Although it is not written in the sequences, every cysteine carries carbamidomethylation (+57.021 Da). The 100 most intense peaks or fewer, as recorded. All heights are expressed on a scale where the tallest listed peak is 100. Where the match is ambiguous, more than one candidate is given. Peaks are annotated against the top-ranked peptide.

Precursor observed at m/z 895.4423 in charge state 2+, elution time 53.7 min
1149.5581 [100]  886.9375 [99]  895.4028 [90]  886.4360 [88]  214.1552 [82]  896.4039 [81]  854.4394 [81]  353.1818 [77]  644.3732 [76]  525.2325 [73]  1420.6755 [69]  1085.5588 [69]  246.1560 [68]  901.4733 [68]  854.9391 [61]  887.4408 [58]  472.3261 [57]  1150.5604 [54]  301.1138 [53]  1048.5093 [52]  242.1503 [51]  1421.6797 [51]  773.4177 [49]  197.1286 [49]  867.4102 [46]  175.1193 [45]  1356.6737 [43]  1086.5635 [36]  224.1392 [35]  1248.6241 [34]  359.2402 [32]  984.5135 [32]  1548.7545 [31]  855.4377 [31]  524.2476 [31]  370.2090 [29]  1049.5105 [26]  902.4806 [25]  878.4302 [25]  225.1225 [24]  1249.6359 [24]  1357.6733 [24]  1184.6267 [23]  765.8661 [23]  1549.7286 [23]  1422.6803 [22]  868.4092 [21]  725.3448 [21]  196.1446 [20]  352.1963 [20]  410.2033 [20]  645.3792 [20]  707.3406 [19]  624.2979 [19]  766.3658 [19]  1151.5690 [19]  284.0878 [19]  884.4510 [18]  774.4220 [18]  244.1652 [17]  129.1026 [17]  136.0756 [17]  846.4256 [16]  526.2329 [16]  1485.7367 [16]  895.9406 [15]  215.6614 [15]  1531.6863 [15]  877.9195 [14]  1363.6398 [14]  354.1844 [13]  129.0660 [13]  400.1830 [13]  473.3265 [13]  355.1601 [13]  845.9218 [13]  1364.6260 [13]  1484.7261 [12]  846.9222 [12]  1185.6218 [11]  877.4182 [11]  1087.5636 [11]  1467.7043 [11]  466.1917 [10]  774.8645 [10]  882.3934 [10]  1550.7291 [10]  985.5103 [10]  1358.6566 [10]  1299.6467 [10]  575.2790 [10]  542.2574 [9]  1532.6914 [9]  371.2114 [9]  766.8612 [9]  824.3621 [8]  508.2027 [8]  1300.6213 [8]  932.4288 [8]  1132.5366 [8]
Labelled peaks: 175.1193 is y1 | 214.1552 is a2 | 224.1392 is b2-H2O | 225.1225 is b2-NH3 | 242.1503 is b2 | 246.1560 is y2 | 301.1138 is internal-QGD | 352.1963 is b3-H2O | 353.1818 is b3-NH3 | 354.1844 is b3-NH3 isotope | 359.2402 is y3 | 370.2090 is b3 | 371.2114 is b3 isotope | 400.1830 is internal-QGDV | 410.2033 is b4-NH3 | 472.3261 is y4 | 473.3265 is y4 isotope | 524.2476 is b5-H2O | 525.2325 is b5-NH3 | 526.2329 is b5-NH3 isotope | 542.2574 is b5 | 575.2790 is y10++ | 624.2979 is b6-NH3 | 644.3732 is y6 | 645.3792 is y6 isotope | 725.3448 is b7-NH3 | 765.8661 is y14-H2O++ | 766.3658 is y14-H2O++ isotope | 766.8612 is y14-H2O++ 2nd isotope | 773.4177 is y7 | 774.4220 is y7 isotope | 774.8645 is y14++ | 884.4510 is y8-NH3 | 886.4360 is p-H2O++ | 886.9375 is p-H2O++ isotope | 887.4408 is p-H2O++ 2nd isotope | 901.4733 is y8 | 902.4806 is y8 isotope | 984.5135 is y9-CH4SO | 985.5103 is y9-CH4SO isotope | 1048.5093 is y9 | 1049.5105 is y9 isotope | 1085.5588 is y10-CH4SO | 1086.5635 is y10-CH4SO isotope | 1087.5636 is y10-CH4SO 2nd isotope | 1132.5366 is y10-NH3 | 1149.5581 is y10 | 1150.5604 is y10 isotope | 1151.5690 is y10 2nd isotope | 1184.6267 is y11-CH4SO | 1185.6218 is y11-CH4SO isotope | 1248.6241 is y11 | 1249.6359 is y11 isotope | 1299.6467 is y12-CH4SO | 1356.6737 is y13-CH4SO | 1357.6733 is y13-CH4SO isotope | 1420.6755 is y13 | 1421.6797 is y13 isotope | 1422.6803 is y13 2nd isotope | 1484.7261 is y14-CH4SO | 1485.7367 is y14-CH4SO isotope
Leading candidate: QLQGDVTM[Oxidation]QEGDLIAR - firm, 99%
PTMs: oxidation on M8; Molecular formula: C73H124N22O28S; Mass error: +1.4 ppm; Share of listed intensity explained: 70%; Cleavages seen: 12 of 15; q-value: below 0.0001; Protein: Uncharacterized protein (Esi_0038_0115, D8LM09); Neutral mass: 1788.870 Da; Order not fixed by the main ion series: Q1-L2, G4-D5, G11-D12

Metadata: The sample is from Ectocarpus siliculosus. Sample conditions: strain: Ec32; material: histones from isolated nuclei; extract: acid-extracted histones, SDS-PAGE gel band, protease digest. Digestion: trypsin. Fragmentation was carried out by HCD, with Q Exactive HF-X as the instrument.